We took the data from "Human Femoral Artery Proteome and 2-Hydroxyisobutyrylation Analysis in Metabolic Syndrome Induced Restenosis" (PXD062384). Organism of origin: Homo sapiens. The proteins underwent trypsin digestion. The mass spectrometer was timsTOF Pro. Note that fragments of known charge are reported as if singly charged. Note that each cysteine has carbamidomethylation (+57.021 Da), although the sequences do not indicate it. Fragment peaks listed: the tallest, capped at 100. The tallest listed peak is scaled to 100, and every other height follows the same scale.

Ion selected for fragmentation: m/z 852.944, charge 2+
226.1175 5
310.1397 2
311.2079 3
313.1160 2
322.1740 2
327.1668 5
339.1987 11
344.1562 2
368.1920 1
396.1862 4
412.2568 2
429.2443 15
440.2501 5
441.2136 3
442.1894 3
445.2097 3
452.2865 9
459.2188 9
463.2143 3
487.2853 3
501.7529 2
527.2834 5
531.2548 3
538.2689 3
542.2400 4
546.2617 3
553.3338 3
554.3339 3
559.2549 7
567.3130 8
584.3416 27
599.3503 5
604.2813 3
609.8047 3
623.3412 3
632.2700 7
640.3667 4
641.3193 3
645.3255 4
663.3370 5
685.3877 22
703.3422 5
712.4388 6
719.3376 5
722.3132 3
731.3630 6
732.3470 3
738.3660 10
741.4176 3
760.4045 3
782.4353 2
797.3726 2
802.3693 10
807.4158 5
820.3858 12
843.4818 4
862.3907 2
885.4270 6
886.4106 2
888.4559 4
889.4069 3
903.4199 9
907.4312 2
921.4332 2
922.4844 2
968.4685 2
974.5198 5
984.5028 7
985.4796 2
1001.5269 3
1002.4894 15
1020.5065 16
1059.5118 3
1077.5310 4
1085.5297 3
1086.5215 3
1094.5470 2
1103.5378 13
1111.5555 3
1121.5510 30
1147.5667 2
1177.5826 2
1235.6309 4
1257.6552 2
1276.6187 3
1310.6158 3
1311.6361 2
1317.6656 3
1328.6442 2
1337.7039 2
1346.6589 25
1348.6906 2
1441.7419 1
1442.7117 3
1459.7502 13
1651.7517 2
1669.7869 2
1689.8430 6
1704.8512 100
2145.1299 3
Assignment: LSGSNPYTTVTPQIIN - high, 99%
Calculated mass: 1703.8730 Da
Backbone bonds with an ion: 9 of 15
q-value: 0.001
Organism: Homo sapiens
Termini: one end was not made by the enzyme
Fragment matches:
327.1668	b4-H2O
440.2501	int TPQI
441.2136	b5-H2O
442.1894	b5-NH3
452.2865	int PQII
459.2188	b5
487.2853	y4
538.2689	b6-H2O
567.3130	y5-NH3
584.3416	y5
663.3370	int PYTTVT
685.3877	y6
719.3376	b7
802.3693	b8-H2O
820.3858	b8
903.4199	b9-H2O
921.4332	b9
1002.4894	b10-H2O
1020.5065	b10
1103.5378	b11-H2O
1121.5510	b11
1328.6442	b13-H2O
1346.6589	b13
1441.7419	b14-H2O
1442.7117	b14-NH3
1459.7502	b14